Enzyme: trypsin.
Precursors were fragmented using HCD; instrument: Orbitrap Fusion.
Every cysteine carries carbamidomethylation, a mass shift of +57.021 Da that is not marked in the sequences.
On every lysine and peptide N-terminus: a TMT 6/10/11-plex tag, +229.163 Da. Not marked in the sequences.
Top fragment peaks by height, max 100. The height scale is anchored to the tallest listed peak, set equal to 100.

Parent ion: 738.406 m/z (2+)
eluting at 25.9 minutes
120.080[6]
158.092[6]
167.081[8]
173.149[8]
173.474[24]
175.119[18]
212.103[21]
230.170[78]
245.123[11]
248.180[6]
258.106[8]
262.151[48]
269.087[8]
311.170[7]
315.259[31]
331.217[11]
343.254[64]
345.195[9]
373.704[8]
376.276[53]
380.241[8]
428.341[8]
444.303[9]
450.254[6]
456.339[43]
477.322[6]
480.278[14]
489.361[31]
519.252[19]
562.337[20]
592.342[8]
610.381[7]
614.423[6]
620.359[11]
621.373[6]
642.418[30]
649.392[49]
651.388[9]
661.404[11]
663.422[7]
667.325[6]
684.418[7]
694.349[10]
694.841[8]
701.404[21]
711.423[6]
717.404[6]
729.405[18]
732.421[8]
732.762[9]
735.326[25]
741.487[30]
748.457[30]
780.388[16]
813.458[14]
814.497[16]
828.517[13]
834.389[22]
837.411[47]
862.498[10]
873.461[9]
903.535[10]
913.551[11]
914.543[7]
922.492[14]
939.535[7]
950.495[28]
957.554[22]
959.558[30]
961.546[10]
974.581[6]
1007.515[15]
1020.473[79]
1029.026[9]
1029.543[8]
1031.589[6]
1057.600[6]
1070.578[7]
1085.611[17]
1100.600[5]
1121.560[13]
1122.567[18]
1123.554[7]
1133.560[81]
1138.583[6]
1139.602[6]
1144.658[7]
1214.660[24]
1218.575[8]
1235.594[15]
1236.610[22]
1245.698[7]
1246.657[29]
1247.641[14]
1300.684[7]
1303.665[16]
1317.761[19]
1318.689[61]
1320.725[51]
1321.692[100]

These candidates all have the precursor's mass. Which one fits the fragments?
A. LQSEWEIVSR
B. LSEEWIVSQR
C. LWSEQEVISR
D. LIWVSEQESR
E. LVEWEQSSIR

D: LIWVSEQESR. Matched fragment ions of the b and y series: 6 for A, 3 for B, 6 for C, 15 for D and 3 for E.

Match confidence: firm
Fragment matches:
m/z 175.119: y1+
m/z 262.151: y2+
m/z 519.252: y4+
m/z 735.326: y6+
m/z 834.389: y7+
m/z 1020.473: y8+
m/z 1133.560: y9+
m/z 343.254: b1+
m/z 456.339: b2+
m/z 642.418: b3+
m/z 741.487: b4+
m/z 828.517: b5+
m/z 957.554: b6+
m/z 1085.611: b7+
m/z 1214.660: b8+
m/z 158.092: y1-NH3+
m/z 245.123: y2-NH3+
m/z 315.259: a1+
m/z 428.341: a2+
m/z 614.423: a3+
m/z 729.405: p-H2O++
m/z 230.170: whole tag